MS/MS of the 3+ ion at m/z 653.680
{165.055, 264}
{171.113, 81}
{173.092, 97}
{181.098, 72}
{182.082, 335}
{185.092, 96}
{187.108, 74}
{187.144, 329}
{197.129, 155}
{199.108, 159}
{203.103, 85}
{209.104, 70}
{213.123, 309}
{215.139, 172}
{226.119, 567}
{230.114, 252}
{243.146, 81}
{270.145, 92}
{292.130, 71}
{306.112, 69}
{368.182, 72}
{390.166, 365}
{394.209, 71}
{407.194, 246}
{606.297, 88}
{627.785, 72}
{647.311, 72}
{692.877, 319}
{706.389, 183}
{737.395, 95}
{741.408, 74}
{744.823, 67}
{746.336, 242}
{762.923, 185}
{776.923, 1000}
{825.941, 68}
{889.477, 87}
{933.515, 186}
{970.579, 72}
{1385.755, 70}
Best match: [-17.0265]-QDDLKYKKPTALPAPQY 0.90
Theoretical neutral mass: 1958.0149 Da
Cleavages seen: 5 of 16
Protein match: MOB kinase activator 3B (Mob3b, Q8VE04)
Neutral mass: 1958.018 Da
Order not shown by the fragments: Q1-Y6, K7-L12, P15-Q16
Ion assignments: 182.082 (y_1+) | 270.145 (internal PTA) | 292.130 (y_2-H2O+) | 390.166 (y_3-NH3+) | 394.209 (internal PAPQ) | 407.194 (y_3+) | 692.877 (b_12++) | 741.408 (b_13++) | 746.336 (b_6+) | 776.923 (b_14++) | 889.477 (b_16++)

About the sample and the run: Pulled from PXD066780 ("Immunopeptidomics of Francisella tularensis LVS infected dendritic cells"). Protease treatment was omitted before the peptides were measured. Source instrument: Q Exactive.